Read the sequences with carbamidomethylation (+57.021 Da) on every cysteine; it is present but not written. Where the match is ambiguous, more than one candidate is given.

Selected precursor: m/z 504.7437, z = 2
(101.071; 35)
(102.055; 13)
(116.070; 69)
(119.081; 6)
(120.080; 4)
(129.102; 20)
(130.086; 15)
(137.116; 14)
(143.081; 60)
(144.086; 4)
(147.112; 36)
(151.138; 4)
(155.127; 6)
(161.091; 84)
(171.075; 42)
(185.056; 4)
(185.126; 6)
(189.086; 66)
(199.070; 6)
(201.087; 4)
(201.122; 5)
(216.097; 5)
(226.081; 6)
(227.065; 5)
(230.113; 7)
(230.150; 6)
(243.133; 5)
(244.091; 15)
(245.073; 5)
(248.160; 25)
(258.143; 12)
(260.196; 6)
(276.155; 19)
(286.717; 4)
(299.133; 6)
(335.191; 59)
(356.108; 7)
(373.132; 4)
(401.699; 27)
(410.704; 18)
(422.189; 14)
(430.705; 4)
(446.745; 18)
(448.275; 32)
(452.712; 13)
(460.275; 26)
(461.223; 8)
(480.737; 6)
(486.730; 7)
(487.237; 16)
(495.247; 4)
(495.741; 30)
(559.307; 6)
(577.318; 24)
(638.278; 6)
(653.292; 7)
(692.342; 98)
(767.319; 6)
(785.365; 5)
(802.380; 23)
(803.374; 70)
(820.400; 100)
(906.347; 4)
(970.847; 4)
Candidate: STQDELSTK (firm, 99%)
Mass error: -4.2 ppm
Share of listed intensity explained: 69%
Bond coverage: 8 of 8
From protein: Zinc finger transcription factor Trps1 (TRPS1, Q9UHF7)
Organism: Homo sapiens
Observed mass: 1007.473 Da
Matched peaks: 820.400 -> y7, 692.342 -> y6, 161.091 -> a2, 803.374 -> y7-NH3, 189.086 -> b2, 335.191 -> y3, 171.075 -> b2-H2O, 147.112 -> y1, 101.071 -> Imm-Q, 448.275 -> y4, 495.741 -> precursor-H2O^2, 401.699 -> y7-H2O^2, 248.160 -> y2, 577.318 -> y5, 129.102 -> y1-H2O, 410.704 -> y7^2, 130.086 -> y1-NH3, 244.091 -> int QD, 102.055 -> Imm-E, 452.712 -> y8-NH3^2, 461.223 -> y8^2, 230.113 -> int TQ, 559.307 -> y5-H2O, 230.150 -> y2-H2O, 299.133 -> b3-H2O, 216.097 -> int QD-CO, 201.122 -> int LS, 243.133 -> int EL, 373.132 -> int QDE

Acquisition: The biological source of the sample is Homo sapiens. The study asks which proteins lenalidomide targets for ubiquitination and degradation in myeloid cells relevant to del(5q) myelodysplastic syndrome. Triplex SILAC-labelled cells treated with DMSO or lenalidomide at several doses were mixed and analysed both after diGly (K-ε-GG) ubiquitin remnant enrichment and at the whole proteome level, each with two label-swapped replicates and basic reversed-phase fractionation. Sample conditions: extract: whole proteome; method: triplex SILAC (light/medium/heavy), basic reversed-phase fractionation, Q Exactive; silac mix: light lenalidomide 1 uM, medium lenalidomide 10 uM, heavy DMSO; fraction: A. Proteins were subjected to digestion with trypsin. Method used for fragmentation: HCD.